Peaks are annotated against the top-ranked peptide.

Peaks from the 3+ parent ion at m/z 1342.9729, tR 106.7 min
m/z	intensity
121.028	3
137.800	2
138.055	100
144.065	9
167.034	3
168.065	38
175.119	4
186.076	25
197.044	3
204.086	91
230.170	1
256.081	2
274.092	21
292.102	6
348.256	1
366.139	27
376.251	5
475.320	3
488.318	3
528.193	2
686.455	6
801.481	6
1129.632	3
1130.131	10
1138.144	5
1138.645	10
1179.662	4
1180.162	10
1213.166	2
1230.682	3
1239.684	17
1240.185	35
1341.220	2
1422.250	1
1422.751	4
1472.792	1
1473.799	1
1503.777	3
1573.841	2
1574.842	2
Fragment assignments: HexNAc fragment (138.055) | HexNAc fragment (144.065) | HexNAc-2H2O (168.065) | y1+ (175.119) | HexNAc-H2O (186.076) | HexNAc (204.086) | NeuAc-H2O (274.092) | NeuAc (292.102) | a1+ (348.256) | HexHexNAc (366.139) | b1+ (376.251) | b2+ (475.320) | y4+ (488.318) | Hex2HexNAc (528.193) | y6+ (686.455) | y7+ (801.481) | Y0++ (1138.144) | Y0++ isotope (1138.645) | y11-NH3+ (1239.684) | Y2++ (1341.220) | Y3++ (1422.250) | Y3++ isotope (1422.751) | y13+ (1472.792) | y13+ isotope (1473.799) | y14+ (1573.841) | y14+ isotope (1574.842)
Interpretation: (+304.21)-AVN(+1751.62)ITSENLIDDVVSLIR (confidence 0.90)
Mods: a TMTpro tag on the N-terminus and an N-glycan of composition HexNAc4Hex4NeuAc1 on N3
Elemental formula: C160[13C]7H281N29[15N]2O81
Calculated mass: 4025.8998 Da
Error: -0.7 ppm
Share of listed intensity explained: 82%
From protein: Complement component C9 (C9, P02748)
Position in protein: 413-430
Measured neutral mass: 4025.897 Da

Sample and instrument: Taxonomy: Homo sapiens. Peptides were produced with trypsin as the protease. Recorded with HCD fragmentation (instrument: Orbitrap Exploris 480).